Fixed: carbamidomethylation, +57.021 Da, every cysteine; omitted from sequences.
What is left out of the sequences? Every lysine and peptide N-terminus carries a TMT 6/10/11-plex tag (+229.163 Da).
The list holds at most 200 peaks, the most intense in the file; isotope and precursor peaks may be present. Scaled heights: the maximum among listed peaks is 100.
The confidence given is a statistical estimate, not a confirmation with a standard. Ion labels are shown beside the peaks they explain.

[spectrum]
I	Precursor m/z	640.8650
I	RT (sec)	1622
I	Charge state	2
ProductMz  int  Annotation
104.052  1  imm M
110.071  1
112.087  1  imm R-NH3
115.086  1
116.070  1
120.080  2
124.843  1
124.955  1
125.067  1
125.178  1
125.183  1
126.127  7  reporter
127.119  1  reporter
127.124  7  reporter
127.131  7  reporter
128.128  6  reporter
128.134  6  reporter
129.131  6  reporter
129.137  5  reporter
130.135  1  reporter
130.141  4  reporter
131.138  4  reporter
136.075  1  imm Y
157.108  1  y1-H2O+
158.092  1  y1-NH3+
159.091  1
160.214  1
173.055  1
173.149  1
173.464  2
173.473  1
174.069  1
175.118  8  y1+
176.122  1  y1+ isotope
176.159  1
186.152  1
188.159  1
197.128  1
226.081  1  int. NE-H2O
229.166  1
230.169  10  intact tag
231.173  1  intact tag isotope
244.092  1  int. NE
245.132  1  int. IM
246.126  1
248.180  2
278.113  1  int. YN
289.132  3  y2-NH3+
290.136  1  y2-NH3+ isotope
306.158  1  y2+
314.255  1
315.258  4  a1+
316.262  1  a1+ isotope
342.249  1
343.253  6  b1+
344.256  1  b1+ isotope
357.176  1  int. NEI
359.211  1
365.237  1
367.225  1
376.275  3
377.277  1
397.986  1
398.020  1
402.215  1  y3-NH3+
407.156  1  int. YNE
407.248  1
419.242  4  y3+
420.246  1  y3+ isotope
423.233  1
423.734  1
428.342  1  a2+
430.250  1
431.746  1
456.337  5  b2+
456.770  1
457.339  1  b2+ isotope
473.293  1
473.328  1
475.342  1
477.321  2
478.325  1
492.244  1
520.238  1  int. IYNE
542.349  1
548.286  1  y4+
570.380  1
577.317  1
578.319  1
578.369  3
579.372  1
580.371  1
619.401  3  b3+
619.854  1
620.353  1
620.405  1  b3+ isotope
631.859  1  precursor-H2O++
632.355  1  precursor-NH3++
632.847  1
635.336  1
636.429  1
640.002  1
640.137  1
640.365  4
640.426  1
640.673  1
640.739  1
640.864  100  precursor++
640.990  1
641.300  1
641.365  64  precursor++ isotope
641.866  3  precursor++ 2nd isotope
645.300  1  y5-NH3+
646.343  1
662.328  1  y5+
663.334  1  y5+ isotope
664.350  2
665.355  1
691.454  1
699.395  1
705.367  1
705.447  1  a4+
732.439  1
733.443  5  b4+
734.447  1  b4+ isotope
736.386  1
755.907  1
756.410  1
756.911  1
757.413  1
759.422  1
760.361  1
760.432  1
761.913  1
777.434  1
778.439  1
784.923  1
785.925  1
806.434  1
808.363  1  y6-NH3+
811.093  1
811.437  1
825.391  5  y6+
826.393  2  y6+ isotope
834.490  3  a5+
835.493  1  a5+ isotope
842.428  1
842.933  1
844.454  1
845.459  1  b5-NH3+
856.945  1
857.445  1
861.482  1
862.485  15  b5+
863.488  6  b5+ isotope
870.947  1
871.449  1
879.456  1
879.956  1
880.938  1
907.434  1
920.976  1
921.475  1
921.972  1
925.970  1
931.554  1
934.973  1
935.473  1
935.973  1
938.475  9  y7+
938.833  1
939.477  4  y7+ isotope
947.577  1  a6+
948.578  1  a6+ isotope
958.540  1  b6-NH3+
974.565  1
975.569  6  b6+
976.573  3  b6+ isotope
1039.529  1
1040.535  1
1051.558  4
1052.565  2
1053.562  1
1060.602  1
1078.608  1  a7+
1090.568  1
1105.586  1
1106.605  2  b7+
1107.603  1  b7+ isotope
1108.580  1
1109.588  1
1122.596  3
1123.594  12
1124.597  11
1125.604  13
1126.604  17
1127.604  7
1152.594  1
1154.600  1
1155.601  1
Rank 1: LIYNEIMR, confident
PTMs: only the fixed ones | Theoretical neutral mass: 1279.7161 Da | Error: -0.5 ppm | Explained intensity: 71% | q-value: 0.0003 | Source protein: Mitogen-activated protein kinase (CTHT_0048470, G0SB08) | Location: 346-353 | Species: Chaetomium thermophilum | Measured neutral mass: 1279.715 Da | Stretches of unproven order: none
Probably mixed in: EAFSLFDKDGDGQITTK (4+), giving y1+ 376.275, b2+ 430.250, y2+ 477.321, b3+ 577.317, y3+ 578.369, b4+ 664.350, y4+ 691.454, b5+ 777.434, b7+ 1039.529

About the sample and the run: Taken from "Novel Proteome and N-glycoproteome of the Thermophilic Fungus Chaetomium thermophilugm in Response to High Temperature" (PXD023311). The sample was sourced from Thermochaetoides thermophila. Experimental condition: strain: CGMCC 3.17990; material: mycelium; medium: CCM medium; time: 3 days growth; temperature: 30, 50 and 55 °C mixed in one TMT set; fraction: 18. Peptides were generated by digestion with trypsin. Acquisition: HCD on Q Exactive Plus.